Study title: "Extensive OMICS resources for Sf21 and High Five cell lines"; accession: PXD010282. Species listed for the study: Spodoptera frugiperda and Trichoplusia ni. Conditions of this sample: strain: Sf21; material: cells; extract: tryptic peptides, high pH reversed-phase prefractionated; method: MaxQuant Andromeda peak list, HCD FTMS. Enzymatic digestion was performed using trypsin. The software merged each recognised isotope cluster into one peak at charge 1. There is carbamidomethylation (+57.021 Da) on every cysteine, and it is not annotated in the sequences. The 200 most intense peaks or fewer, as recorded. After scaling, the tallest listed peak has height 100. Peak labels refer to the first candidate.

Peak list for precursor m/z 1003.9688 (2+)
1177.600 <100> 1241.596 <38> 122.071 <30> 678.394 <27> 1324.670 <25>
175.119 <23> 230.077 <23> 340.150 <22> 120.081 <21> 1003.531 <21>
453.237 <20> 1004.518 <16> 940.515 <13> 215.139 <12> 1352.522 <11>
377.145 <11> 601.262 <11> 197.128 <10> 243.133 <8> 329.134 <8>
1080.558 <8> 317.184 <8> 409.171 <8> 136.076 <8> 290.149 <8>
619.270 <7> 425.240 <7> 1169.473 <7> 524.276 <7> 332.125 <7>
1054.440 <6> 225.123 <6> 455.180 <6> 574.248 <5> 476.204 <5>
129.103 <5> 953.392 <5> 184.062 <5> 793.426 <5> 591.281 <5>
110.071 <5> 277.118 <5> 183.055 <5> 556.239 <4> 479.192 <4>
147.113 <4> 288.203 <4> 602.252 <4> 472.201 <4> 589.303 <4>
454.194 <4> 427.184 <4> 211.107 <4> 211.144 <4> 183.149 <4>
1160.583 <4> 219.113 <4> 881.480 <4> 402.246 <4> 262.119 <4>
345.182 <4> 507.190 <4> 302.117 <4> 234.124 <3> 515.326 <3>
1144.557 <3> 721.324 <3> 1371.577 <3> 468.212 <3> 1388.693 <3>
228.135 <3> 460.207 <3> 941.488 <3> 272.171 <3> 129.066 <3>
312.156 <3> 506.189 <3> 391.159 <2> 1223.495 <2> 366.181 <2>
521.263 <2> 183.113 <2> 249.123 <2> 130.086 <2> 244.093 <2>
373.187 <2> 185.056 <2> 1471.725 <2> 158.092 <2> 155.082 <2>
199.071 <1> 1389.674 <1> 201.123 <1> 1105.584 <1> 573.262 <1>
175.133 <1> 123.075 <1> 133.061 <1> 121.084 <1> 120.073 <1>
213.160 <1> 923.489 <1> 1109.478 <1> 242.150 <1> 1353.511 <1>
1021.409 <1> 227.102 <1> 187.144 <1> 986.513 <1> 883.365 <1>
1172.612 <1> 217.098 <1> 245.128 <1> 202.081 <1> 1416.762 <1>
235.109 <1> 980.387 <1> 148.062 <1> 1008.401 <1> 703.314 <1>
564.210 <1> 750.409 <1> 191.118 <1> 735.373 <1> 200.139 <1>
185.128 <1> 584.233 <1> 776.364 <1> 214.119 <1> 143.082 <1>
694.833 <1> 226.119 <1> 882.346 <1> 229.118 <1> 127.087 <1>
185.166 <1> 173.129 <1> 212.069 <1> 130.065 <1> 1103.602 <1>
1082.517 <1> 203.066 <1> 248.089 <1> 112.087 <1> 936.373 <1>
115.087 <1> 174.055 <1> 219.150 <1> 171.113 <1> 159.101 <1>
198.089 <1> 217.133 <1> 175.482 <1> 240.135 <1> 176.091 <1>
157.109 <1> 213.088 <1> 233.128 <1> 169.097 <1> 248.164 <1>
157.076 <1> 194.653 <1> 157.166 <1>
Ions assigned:
* 175.119 = y1
* 288.203 = y2
* 402.246 = y3
* 515.326 = y4
* 678.394 = y5
* 793.426 = y6
* 1144.557 = y9
* 1241.596 = y10
* 1388.693 = y11
* 694.833 = y11++
* 243.133 = b2
* 472.201 = b4
* 619.270 = b5
* 157.109 = y1-H2O
* 158.092 = y1-NH3
* 1177.600 = y10-CH4SO
* 1324.670 = y11-CH4SO
* 225.123 = b2-H2O
* 340.150 = b3-H2O
* 454.194 = b4-H2O
* 455.180 = b4-NH3
* 601.262 = b5-H2O
* 602.252 = b5-NH3
* 215.139 = a2
* 591.281 = a5
* 302.117 = internal-PGM[+15.9949]
* 377.145 = internal-DNF
* 564.210 = internal-PGM[+15.9949]FD
* 112.087 = Imm-R-NH3
* 120.081 = Imm-F
* 136.076 = Imm-Y
* 121.084 = Imm-F iso1
Best hit: EIDNFFPGM[+15.9949]FDYLNIR - near certain
PTMs: oxidation on M9
Molecular formula: C93H131N21O27S
Error: -0.7 ppm
Matched intensity: 47%
Cleavages seen: 11 of 15
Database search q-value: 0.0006
Measured neutral mass: 2005.923 Da
Order taken from the database: E1-I2, D3-N4, G8-F10